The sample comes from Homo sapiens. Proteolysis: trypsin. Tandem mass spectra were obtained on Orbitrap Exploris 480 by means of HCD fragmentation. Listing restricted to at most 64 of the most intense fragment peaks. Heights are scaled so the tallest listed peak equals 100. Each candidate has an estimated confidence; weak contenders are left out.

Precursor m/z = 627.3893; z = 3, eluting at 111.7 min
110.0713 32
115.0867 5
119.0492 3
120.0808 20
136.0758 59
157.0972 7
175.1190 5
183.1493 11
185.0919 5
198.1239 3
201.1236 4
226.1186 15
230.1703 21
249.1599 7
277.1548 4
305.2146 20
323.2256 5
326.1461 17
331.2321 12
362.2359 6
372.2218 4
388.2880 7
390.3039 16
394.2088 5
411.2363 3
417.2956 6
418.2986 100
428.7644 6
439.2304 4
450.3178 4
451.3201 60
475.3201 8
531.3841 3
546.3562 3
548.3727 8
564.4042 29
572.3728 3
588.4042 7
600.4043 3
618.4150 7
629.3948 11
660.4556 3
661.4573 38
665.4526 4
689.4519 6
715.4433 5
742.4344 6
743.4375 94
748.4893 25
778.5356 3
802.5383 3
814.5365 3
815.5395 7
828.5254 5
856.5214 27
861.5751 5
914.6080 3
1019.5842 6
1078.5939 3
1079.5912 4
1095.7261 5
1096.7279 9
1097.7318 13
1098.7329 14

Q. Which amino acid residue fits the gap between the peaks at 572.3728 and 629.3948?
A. Spacing 57.0220 -> glycine (G), residue mass 57.0215.

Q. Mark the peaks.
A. 136.0758 [imm. Y] | 157.0972 [int(SP-CO)] | 185.0919 [int(SP)] | 201.1236 [int(IS)] | 249.1599 [int(IY-CO)] | 277.1548 [int(IY)] | 305.2146 [whole tag] | 326.1461 [int(PGGN)] | 331.2321 [y3++] | 390.3039 [a1] | 418.2986 [b1] | 439.2304 [int(PGGNI)] | 451.3201 [y1] | 564.4042 [y2] | 572.3728 [b3] | 629.3948 [b4] | 661.4573 [y3] | 715.4433 [a5] | 743.4375 [b5] | 748.4893 [y4] | 828.5254 [a6] | 856.5214 [b6] | 861.5751 [y5] | 1019.5842 [b7]

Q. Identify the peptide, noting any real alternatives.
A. [+304.2071]-IPGGNIYISPLK[+304.2071] - 0.99

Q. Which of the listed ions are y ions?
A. y1, y2, y3, y4 and y5.

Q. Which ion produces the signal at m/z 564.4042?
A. The ion observed at m/z 564.4042 is y2. It represents the last 2 residues (LK), charge 1+.